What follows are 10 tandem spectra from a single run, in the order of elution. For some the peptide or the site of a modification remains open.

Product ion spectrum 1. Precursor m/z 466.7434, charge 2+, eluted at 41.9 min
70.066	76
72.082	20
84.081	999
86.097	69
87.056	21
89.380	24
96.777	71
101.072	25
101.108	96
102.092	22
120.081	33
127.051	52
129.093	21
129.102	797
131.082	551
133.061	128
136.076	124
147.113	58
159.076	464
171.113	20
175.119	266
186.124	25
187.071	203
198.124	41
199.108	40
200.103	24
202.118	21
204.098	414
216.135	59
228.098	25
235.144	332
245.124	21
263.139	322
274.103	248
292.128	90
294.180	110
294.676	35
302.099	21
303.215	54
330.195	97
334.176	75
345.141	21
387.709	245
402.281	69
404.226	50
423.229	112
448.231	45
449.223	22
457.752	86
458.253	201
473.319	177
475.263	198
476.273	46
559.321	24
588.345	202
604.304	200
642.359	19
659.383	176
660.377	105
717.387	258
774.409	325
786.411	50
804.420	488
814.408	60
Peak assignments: none made
Top hit: no reliable match

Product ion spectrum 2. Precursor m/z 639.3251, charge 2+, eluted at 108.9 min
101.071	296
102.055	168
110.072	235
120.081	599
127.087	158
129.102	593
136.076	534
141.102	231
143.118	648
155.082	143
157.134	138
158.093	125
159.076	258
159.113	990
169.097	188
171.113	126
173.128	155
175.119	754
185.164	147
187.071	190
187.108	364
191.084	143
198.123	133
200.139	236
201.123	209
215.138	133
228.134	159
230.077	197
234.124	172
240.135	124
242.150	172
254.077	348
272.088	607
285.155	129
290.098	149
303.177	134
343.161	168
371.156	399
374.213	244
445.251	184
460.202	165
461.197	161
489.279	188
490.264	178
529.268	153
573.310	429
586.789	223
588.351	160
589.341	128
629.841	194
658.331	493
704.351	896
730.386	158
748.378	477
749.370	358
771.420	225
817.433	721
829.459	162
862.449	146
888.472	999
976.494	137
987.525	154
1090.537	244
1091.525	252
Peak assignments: 175.12 is y1 +R | 303.18 is y2 +Q | 374.21 is y3 +A | 445.25 is y4 +A | 573.31 is y5 +Q | 704.35 is y6 +M | 817.43 is y7 +L | 888.47 is y8 +A | 290.10 is b3 +DSS | 460.20 is b5 +VA | 158.09 is y1-17 | 272.09 is b3-18 | 371.16 is b4-18 | 101.07 is imm(Q)
Top hit: DSSVALMQAAQR picked at isotope +1
Confidence: very likely, 90%
Other contenders: -

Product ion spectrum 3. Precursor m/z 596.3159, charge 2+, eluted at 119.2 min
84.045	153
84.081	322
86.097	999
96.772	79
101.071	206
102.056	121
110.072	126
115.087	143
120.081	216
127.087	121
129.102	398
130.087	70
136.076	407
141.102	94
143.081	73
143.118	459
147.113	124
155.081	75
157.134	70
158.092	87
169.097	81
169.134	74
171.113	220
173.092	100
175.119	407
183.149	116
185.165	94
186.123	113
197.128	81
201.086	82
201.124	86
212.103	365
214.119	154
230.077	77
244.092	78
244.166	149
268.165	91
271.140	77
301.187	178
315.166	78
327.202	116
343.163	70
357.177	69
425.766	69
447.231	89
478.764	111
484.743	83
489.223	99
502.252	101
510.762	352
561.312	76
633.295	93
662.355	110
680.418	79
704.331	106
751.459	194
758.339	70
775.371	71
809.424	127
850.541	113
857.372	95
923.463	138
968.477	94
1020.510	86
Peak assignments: 147.11 is y1 +K | 244.17 is y2 +P | 561.31 is y5 +VM[Oxidation]A | 662.36 is y6 +T | 809.42 is y7 +F | 923.46 is y8 +N | 1020.51 is y9 +P | 510.76 is y9^2 | 171.11 is b2 +AV | 268.17 is b3 +P | 129.10 is y1-18 | 130.09 is y1-17 | 478.76 is y9-64^2 | 502.25 is y9-17^2 | 143.12 is a2 | 84.08 is imm(K-17) | 120.08 is imm(F)
Top hit: AVPNFTVM[Oxidation]APK picked at isotope +1
Confidence: near certain, 99%
Other contenders: -

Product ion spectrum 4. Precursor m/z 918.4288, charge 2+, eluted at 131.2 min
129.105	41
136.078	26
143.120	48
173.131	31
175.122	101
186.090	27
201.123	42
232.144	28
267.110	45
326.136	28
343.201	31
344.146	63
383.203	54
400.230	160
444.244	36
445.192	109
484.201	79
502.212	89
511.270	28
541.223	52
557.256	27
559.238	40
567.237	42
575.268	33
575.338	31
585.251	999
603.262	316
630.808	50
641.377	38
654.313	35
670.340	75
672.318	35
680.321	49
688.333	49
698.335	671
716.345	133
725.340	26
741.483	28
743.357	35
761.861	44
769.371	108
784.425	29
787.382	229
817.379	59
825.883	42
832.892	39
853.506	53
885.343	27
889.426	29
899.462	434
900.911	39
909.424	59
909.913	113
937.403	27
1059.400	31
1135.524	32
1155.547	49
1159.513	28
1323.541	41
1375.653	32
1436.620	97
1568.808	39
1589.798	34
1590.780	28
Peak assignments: 175.12 is y1 +R | 400.23 is y3 +PQ | 641.38 is y6 +GAI | 630.81 is y10^2 | 1375.65 is y11 +D | 688.33 is y11^2 | 761.86 is y12^2 +F | 825.88 is y13^2 +Q | 186.09 is b2 +GQ | 885.34 is b7 | 1323.54 is b11 | 1436.62 is b12 +I | 383.20 is y3-17 | 817.38 is y13-17^2 | 909.42 is p-18^2 | 909.91 is p-17^2 | 136.08 is imm(Y)
Top hit: GQQFDDH[Carbamidomethyl]YFGAIPQR
Confidence: toss-up, 60%
Other contenders: GQQFDD[Carbamidomethyl]HYFGAIPQR (long shot, 15%); other (long shot, 25%)

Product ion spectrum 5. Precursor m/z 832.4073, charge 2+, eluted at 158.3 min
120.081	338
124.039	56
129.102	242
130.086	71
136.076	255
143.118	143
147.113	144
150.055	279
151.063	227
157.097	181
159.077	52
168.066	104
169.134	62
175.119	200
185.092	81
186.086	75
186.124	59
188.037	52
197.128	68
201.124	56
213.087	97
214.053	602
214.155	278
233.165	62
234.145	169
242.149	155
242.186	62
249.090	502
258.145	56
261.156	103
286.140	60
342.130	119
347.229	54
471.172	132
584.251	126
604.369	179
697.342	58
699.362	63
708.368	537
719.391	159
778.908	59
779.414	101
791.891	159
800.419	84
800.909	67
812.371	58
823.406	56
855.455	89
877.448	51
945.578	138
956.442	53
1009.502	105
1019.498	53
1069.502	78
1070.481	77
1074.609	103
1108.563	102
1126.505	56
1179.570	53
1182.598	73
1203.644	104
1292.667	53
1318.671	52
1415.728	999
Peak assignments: none made
Top hit: unidentified

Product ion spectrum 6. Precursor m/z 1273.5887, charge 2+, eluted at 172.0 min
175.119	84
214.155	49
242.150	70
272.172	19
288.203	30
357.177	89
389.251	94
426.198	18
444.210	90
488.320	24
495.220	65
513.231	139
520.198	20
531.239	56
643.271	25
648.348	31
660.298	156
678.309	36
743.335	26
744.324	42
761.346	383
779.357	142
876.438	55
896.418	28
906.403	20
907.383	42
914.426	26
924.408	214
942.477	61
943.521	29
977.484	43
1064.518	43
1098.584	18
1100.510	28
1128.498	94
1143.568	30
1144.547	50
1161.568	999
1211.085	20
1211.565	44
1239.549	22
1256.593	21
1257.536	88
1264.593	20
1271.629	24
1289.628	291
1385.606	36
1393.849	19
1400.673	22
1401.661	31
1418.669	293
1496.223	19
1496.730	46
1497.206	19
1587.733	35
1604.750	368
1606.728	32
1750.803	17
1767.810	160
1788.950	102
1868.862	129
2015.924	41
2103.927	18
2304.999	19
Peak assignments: 175.12 is y1 +R | 288.20 is y2 +I | 389.25 is y3 +T | 488.32 is y4 +V | 648.35 is y5 +C[Carbamidomethyl] | 876.44 is y7 +NN | 977.48 is y8 +T | 1064.52 is y9 +S | 1161.57 is y10 +P | 1289.63 is y11 +Q | 1418.67 is y12 +E | 1604.75 is y13 +W | 1767.81 is y14 +Y | 1868.86 is y15 +T | 2015.92 is y16 +F | 242.15 is b2 +[Carbamidomethyl]-LA | 357.18 is b3 +D | 444.21 is b4 +S | 531.24 is b5 +S | 678.31 is b6 +F | 779.36 is b7 +T | 1128.50 is b9 +YW | 1257.54 is b10 +E | 1385.61 is b11 +Q | 1143.57 is y10-18 | 1144.55 is y10-17 | 1587.73 is y13-17 | 426.20 is b4-18 | 513.23 is b5-18 | 660.30 is b6-18 | 761.35 is b7-18 | 924.41 is b8-18 | 214.16 is a2 | 1100.51 is a9
Top hit: [Carbamidomethyl]-LADSSFTYWEQPSTNNC[Carbamidomethyl]VTIR
Confidence: likely, 70%
Other contenders: other (long shot, 30%)

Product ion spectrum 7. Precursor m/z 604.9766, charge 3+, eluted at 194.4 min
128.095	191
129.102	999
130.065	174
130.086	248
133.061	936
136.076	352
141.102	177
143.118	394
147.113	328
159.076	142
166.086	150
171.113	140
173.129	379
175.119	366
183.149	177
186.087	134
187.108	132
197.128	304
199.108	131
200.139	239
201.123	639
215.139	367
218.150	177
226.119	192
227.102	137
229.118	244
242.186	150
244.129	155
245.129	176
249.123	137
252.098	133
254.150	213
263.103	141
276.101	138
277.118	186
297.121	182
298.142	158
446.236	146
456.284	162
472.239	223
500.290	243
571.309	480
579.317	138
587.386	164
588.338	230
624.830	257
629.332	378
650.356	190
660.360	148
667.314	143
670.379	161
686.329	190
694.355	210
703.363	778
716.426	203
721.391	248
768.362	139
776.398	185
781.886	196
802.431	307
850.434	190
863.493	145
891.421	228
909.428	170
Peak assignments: 147.11 is y1 +K | 218.15 is y2 +A | 650.36 is y6 | 721.39 is y7 +A | 850.43 is y8 +E | 129.10 is y1-18 | 130.09 is y1-17 | 200.14 is y2-18 | 201.12 is y2-17
Top hit: HSQLLTDPAEAADFVAK
Confidence: very likely, 90%
Other contenders: -

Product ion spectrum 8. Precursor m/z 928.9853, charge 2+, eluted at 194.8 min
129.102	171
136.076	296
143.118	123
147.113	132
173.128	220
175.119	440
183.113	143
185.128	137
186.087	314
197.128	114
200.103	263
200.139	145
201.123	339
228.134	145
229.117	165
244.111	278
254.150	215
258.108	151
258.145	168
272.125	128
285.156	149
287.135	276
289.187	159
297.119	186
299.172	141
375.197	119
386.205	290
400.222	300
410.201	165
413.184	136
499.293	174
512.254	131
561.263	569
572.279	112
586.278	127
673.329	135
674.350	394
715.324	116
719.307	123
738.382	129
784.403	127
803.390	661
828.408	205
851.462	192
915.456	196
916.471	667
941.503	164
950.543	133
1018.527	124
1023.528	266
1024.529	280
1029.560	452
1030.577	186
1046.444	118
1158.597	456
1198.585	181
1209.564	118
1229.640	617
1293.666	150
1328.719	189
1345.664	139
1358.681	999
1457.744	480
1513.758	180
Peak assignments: none made
Top hit: not identified

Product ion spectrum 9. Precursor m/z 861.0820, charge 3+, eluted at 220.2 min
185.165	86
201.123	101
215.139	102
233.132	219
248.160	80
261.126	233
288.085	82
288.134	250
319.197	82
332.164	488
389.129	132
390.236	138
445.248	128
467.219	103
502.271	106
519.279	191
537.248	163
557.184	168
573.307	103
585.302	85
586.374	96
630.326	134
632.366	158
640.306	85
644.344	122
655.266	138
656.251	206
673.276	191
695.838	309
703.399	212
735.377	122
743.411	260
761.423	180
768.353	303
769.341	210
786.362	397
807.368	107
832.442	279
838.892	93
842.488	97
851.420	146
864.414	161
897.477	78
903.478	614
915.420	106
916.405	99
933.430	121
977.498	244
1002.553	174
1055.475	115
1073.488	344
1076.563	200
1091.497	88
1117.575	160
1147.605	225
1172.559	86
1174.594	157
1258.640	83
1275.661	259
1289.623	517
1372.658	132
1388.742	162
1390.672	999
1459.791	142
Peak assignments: 248.16 is y2 +TK | 319.20 is y3 +A | 390.24 is y4 +A | 519.28 is y5 +E | 632.37 is y6 +I | 703.40 is y7 +A | 832.44 is y8 +E | 903.48 is y9 +A | 1002.55 is y10 +V | 1117.58 is y11 +D | 1174.59 is y12 +G | 1289.62 is y13 +N[Deamidated] | 1390.67 is y14 +T | 695.84 is y14^2 | 673.28 is b7 | 786.36 is b8 +L | 933.43 is b9 +F | 1091.50 is b11 +GT | 1372.66 is y14-18 | 557.18 is b6-17 | 655.27 is b7-18 | 656.25 is b7-17 | 768.35 is b8-18 | 769.34 is b8-17 | 915.42 is b9-18 | 916.41 is b9-17 | 1073.49 is b11-18 | 1172.56 is b12-18 | 201.12 is internal-TV | 288.09 is internal-GDD | 389.13 is internal-TN[Deamidated]GD
Top hit: QTGGDDVLFGTVTN[Deamidated]GDVAEAIEAATK picked at isotope +1
Confidence: very likely, 90%
Other contenders: -

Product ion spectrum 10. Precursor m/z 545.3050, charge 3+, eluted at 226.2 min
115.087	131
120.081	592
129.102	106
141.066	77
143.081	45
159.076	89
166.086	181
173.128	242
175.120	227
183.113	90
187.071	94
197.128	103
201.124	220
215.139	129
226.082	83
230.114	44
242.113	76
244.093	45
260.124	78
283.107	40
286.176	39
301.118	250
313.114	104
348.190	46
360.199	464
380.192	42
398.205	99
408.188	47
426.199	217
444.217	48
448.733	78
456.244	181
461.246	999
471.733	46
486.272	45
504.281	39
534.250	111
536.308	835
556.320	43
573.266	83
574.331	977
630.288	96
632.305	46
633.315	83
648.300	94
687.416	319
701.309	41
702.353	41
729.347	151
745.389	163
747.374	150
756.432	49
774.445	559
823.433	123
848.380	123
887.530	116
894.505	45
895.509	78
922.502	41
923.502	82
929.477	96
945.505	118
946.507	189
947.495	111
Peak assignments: 175.12 is y1 +R | 360.20 is y3 +GQ | 461.25 is y4 +T | 574.33 is y5 +L | 687.42 is y6 +L | 774.45 is y7 +S | 887.53 is y8 +L | 244.09 is b2 +EN | 648.30 is b6 | 747.37 is b7 +V | 947.50 is b9 +LS | 556.32 is y5-18 | 756.43 is y7-18 | 226.08 is b2-18 | 313.11 is b3-18 | 426.20 is b4-18 | 573.27 is b5-18 | 630.29 is b6-18 | 729.35 is b7-18 | 929.48 is b9-18 | 141.07 is internal-TG-18 | 159.08 is internal-TG | 173.13 is internal-SL-28 | 183.11 is internal-SL-18 | 197.13 is internal-LT-18 | 201.12 is internal-SL | 215.14 is internal-LT | 348.19 is internal-SLF | 120.08 is imm(F)
Top hit: ENSLFGVLSLLTGQR
Confidence: very likely, 90%
Other contenders: -

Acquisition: Enzyme used for proteolysis: trypsin. Fragmentation was carried out by HCD, with Q Exactive as the instrument.